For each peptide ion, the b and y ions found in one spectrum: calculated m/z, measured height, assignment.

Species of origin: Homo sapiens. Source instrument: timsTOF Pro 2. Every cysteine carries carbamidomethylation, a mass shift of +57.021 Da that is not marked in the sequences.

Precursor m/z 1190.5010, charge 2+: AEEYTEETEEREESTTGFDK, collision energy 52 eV
262.140/92 y2; 466.230/86 y4; 594.241/100 b5; 668.325/89 y6; 723.283/85 b6; 755.357/58 y7
852.326/93 b7; 1013.442/59 y9

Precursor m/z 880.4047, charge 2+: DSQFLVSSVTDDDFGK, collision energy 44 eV
331.125/100 b3; 478.193/51 b4; 581.257/31 y5; 591.277/85 b5; 690.346/66 b6; 696.284/79 y6
797.331/70 y7; 864.410/77 b8; 896.400/38 y8; 963.478/24 b9; 983.432/37 y9; 1070.464/37 y10
1169.532/50 y11; 1282.616/61 y12; 1429.685/27 y13

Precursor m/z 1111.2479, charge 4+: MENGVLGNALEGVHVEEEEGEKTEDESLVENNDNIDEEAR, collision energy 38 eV
531.223/27 b5; 619.268/31 y5; 659.779/22 y11(2+); 846.395/36 y7; 961.422/12 y8; 1075.465/39 y9
1111.997/100 b21(2+); 1511.150/49 y26(2+)

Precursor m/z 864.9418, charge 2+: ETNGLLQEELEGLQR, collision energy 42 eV
303.178/55 y2; 402.162/81 b4; 416.262/24 y3; 473.283/75 y4; 515.246/100 b5; 602.326/70 y5
628.330/85 b6; 715.410/19 y6; 756.389/38 b7; 844.452/97 y7; 885.431/24 b8; 973.495/69 y8
1014.474/16 b9; 1101.553/74 y9; 1127.558/39 b10; 1214.638/71 y10; 1256.600/50 b11; 1327.722/21 y11

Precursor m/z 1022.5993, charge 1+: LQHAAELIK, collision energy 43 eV
450.246/65 b4; 521.283/80 b5; 573.361/84 y5; 650.326/60 b6; 763.410/30 b7; 781.457/39 y7
876.494/100 b8